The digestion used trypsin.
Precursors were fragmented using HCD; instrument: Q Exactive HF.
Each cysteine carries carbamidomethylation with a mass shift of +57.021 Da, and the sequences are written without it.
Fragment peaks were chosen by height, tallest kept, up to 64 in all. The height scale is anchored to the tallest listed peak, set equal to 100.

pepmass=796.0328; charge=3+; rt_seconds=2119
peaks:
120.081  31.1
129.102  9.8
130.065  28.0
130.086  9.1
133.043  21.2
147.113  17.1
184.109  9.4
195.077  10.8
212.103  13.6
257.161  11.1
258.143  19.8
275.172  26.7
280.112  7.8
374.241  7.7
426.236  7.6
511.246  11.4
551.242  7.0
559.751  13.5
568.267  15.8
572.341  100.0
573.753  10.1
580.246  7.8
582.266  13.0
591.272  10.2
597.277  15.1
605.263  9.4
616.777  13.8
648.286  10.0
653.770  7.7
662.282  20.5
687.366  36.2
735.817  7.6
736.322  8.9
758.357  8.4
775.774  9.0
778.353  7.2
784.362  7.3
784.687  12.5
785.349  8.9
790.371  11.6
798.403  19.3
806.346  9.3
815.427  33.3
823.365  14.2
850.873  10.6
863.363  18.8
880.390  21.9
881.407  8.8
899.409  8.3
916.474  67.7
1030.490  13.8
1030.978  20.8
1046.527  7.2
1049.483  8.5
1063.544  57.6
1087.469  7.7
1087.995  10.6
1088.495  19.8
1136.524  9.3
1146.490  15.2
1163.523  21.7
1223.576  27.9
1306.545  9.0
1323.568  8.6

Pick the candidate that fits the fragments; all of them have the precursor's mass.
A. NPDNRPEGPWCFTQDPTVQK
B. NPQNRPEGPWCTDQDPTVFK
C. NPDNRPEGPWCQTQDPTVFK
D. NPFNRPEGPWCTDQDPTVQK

Candidate A. Matched b and y ion counts: 21 for A, 4 for B, 14 for C and 9 for D.

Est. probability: 0.99
Fragment annotation: y5 = 572.341 | y8 = 916.474 | y9 = 1063.544 | y6 = 687.366 | y7 = 815.427 | imm(F) = 120.081 | y10 = 1223.576 | y2 = 275.172 | b8 = 880.390 | b10 = 1163.523 | imm(C(cam)) = 133.043 | b11^2 = 662.282 | y2-NH3 = 258.143 | y18^2+i = 1088.495 | y7-NH3 = 798.403 | b8-NH3 = 863.363 | y1 = 147.113 | b10-NH3 = 1146.490 | b5 = 597.277 | b7 = 823.365 | y17^2 = 1030.490 | b2 = 212.103 | b10^2 = 582.266 | y2-H2O = 257.161 | b2-NH3 = 195.077 | y18^2 = 1087.995 | b10-NH3^2 = 573.753 | y1-H2O = 129.102 | a2 = 184.109 | b7-NH3 = 806.346 | y19^2 = 1136.524 | y1-NH3 = 130.086 | b12^2+i = 736.322 | b11 = 1323.568 | b5-NH3 = 580.246 | b11-NH3^2 = 653.770 | y3 = 374.241 | b12^2 = 735.817 | int(PTVQ) = 426.236 | y9-NH3 = 1046.527